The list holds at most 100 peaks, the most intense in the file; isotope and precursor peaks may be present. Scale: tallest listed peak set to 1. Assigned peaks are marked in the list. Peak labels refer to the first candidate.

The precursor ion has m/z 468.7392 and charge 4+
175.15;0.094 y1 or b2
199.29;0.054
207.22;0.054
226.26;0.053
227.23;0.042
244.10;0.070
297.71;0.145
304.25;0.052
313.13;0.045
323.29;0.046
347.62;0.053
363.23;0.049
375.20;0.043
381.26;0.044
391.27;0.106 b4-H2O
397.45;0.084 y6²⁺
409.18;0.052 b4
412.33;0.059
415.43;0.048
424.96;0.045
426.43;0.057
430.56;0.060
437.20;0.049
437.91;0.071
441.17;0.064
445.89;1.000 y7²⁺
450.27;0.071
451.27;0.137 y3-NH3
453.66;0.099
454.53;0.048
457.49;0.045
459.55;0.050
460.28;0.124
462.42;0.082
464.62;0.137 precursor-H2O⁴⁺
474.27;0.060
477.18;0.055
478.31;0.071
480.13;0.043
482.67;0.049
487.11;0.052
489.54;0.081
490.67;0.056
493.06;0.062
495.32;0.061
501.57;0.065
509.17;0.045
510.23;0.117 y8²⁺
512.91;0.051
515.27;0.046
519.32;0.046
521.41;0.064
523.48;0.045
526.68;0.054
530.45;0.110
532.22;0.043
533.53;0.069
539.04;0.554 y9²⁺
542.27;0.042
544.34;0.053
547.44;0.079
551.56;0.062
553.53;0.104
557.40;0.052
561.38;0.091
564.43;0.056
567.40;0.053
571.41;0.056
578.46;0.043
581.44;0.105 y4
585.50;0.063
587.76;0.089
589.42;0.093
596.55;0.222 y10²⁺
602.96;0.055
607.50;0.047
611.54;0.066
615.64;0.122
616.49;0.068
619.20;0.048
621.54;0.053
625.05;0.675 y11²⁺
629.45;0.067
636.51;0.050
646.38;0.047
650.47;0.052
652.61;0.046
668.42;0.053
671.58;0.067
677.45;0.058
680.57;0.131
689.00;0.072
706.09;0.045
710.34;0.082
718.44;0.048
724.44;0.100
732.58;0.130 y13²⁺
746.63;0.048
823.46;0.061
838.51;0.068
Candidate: SSSFSQGDGEPVILHRR - 0.99
Modified residues: none; Backbone bonds with an ion: 8 of 16; Source protein: Striated muscle preferentially expressed protein kinase isoform X1 (SPEG, A0A6J0TNS4); Protein positions: 2250-2266; Taxon: Pogona vitticeps; Precursor neutral mass: 1870.928 Da; Residues whose order the peaks leave open: S1-F4, S5-Q6, V12-I13, L14-R17

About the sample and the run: Source species: Pogona vitticeps. The protease here was trypsin. The experiment used Orbitrap Fusion Lumos as its mass spectrometer. Fragment masses are of low resolution, good to about 0.5 m/z.